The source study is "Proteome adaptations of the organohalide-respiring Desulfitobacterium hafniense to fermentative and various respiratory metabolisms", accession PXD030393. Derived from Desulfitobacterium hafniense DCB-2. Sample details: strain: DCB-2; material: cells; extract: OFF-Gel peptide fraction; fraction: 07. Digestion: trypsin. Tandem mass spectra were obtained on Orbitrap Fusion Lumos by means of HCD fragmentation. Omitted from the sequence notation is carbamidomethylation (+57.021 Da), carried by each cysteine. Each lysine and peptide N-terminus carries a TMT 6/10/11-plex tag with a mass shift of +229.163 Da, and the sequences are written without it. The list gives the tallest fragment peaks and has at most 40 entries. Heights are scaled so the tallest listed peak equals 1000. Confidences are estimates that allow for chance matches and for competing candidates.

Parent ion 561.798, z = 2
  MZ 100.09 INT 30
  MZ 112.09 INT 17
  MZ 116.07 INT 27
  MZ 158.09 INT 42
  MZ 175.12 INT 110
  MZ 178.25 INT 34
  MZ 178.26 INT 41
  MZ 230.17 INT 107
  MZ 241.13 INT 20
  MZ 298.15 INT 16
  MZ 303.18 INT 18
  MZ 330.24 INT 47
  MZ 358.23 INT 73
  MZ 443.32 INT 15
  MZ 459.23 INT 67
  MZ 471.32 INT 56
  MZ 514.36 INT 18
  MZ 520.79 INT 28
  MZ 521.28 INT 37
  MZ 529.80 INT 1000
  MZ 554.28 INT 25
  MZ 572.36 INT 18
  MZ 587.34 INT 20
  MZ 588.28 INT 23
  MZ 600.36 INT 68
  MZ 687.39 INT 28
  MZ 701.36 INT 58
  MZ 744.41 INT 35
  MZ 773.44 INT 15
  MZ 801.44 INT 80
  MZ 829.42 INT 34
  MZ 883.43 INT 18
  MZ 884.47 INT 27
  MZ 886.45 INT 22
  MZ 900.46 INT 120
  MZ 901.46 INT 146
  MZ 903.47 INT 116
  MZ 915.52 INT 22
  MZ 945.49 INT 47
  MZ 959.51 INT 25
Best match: QLESGGM(+15.99)R 99%
Elemental formula: C42[13C]4H80N13[15N]O16S
Calculated mass: 1121.5702 Da
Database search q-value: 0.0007
From protein: DNA polymerase III subunit alpha (Dhaf_2410, B8FTK4)
Residues whose order the peaks leave open: none
Matched peaks: {"imm R-NH3": 112.09, "y1-NH3": 158.09, "y1": 175.12, "tag ion": 230.17, "a1": 330.24, "b1": 358.23, "a2": 443.32, "y5-CH4SO": 459.23, "b2": 471.32, "p-CH4SO(2+)": 529.80, "a3": 572.36, "y6-CH4SO": 588.28, "b3": 600.36, "b4": 687.39, "y7-CH4SO": 701.36, "b5": 744.41, "a6": 773.44, "b6": 801.44, "b7-CH4SO": 884.47}